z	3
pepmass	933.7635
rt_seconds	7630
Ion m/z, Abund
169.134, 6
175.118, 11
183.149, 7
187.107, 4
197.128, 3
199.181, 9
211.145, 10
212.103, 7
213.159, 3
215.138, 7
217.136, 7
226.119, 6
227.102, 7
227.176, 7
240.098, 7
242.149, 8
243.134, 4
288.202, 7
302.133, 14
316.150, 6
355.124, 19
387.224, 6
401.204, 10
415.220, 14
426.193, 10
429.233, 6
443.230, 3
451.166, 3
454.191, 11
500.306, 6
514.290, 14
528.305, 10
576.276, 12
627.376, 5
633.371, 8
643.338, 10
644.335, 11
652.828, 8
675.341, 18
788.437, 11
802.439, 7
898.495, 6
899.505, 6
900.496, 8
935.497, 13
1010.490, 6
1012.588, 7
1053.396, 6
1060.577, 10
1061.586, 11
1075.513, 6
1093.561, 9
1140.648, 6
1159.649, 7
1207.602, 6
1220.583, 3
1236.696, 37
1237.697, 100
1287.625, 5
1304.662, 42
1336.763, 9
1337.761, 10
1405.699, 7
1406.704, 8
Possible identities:
* EQDVFMGDMPLMTPNGTFIVNGTER	strong, 90%
Mods: none | Calculated monoisotopic mass: 2798.2714 Da | Error: -1.0 ppm | Explained intensity: 30% | Protein's organism: Ruegeria pomeroyi | Observed mass: 2798.269 Da | Residues whose order the peaks leave open: E1-M9, P10-M12, G16-T17, N21-E24
Ions assigned:
y1: 175.118
y5: 576.276
y6: 675.341
y7: 788.437
y8: 935.497
y10: 1093.561
y11: 1207.602
y12: 1304.662
y12++: 652.828
y13: 1405.699
b9: 1053.396
y12-NH3: 1287.625
b2-H2O: 240.098
b3-H2O: 355.124
b4-H2O: 454.191
int PLMT: 443.230
int FMGD: 451.166
y13 13C: 1406.704

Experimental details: Organisms in this study: Alteromonas macleodii and Ruegeria pomeroyi DSS-3. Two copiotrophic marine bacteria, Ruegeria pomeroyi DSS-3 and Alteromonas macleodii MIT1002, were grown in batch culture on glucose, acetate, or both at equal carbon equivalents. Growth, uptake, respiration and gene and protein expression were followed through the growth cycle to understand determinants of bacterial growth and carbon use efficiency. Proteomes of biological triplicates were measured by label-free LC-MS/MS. Conditions of this sample: strain: DSS-3; material: cells; medium: acetate. Digest: trypsin. For these measurements the instrument was Orbitrap Fusion.